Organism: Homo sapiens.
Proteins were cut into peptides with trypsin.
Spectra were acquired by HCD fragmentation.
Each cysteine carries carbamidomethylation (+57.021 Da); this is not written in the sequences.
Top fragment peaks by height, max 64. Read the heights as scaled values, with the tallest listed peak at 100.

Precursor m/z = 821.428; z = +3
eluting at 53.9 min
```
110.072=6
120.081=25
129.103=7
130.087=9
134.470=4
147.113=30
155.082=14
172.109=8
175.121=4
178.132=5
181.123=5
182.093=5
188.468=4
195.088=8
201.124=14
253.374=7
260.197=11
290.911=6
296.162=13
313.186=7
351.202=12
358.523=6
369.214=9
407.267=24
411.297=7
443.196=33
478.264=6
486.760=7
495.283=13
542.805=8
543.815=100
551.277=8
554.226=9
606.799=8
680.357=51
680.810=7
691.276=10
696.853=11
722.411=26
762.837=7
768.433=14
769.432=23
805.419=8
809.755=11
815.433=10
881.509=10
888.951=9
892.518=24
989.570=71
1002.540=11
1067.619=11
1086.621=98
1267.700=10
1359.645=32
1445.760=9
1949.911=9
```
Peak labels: {"147.113": "y1", "260.197": "y2", "407.267": "y3", "722.411": "y6", "892.518": "y8", "989.570": "y9", "495.283": "y9(2+)", "1086.621": "y10", "543.815": "y10(2+)", "1445.760": "y13", "888.951": "y16(2+)", "313.186": "b3", "129.103": "y1-18", "130.087": "y1-17", "182.093": "b2-18", "296.162": "b3-17", "443.196": "b4-17", "551.277": "b10-17(2+)", "1359.645": "b12-17", "172.109": "a2", "815.433": "prec-18(3+)", "155.082": "int(PG)", "195.088": "int(HG)", "201.124": "int(LS)", "110.072": "H immonium", "120.081": "F immonium"}
Peptide call: QALM(+15.99)LLHGHTEEPPGLSLDFLK
Conf.: 90%
Mods: oxidation on M4; Elemental formula: C111H176N28O33S; Monoisotopic mass: 2461.2675 Da; Explained intensity: 67%; Taxon: Homo sapiens